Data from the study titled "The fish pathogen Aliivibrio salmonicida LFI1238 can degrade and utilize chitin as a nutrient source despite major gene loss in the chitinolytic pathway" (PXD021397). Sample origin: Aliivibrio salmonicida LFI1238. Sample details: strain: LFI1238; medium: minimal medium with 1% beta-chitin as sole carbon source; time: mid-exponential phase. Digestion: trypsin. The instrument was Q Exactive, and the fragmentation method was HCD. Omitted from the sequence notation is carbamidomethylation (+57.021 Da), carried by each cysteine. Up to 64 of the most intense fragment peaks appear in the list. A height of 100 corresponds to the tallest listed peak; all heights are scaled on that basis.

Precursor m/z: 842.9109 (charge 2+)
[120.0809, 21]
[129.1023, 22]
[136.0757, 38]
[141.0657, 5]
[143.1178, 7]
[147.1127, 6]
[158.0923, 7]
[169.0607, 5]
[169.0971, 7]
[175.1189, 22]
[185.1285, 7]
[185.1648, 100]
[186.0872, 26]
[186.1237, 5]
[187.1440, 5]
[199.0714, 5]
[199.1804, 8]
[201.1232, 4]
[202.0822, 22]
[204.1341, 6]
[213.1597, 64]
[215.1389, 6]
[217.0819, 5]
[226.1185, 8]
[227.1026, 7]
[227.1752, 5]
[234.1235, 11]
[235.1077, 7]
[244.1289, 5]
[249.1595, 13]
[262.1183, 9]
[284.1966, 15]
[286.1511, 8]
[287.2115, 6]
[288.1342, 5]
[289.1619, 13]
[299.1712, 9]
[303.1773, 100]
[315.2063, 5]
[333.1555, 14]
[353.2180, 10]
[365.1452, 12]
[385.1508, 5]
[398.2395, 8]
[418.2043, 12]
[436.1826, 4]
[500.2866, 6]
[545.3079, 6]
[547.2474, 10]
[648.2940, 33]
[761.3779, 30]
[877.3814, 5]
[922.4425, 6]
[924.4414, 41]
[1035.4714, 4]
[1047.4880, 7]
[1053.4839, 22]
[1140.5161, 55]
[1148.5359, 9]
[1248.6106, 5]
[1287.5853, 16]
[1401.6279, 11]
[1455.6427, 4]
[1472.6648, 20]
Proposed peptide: VIANFSEYLTEDQR
Match probability: 99%
Modifications: none
Molecular formula: C74H113N19O26
Calculated mass: 1683.8104 Da
Precursor error: -1.9 ppm
Matched intensity: 76%
From protein: Isocitrate dehydrogenase [NADP] (icd, B6EIM0)
Organism: Aliivibrio salmonicida
Precursor neutral mass: 1683.807 Da
Matched peaks:
120.08 imm F
136.08 imm Y
158.09 y1-NH3
175.12 y1
185.13 int IA
185.16 a2
186.09 int AN
187.14 int LT-CO
199.07 int SE-H2O
213.16 b2
215.14 int LT
217.08 int SE
234.12 int NF-CO
235.11 int FS
262.12 int NF
284.20 b3
286.15 y2-NH3
299.17 int IAN
303.18 y2
333.16 int ANF
398.24 b4
418.20 y3
545.31 b5
547.25 y4
648.29 y5
761.38 b7
924.44 b8
1035.47 y8-H2O
1053.48 y8
1140.52 y9
1287.59 y10
1401.63 y11
1455.64 y12-NH3
1472.66 y12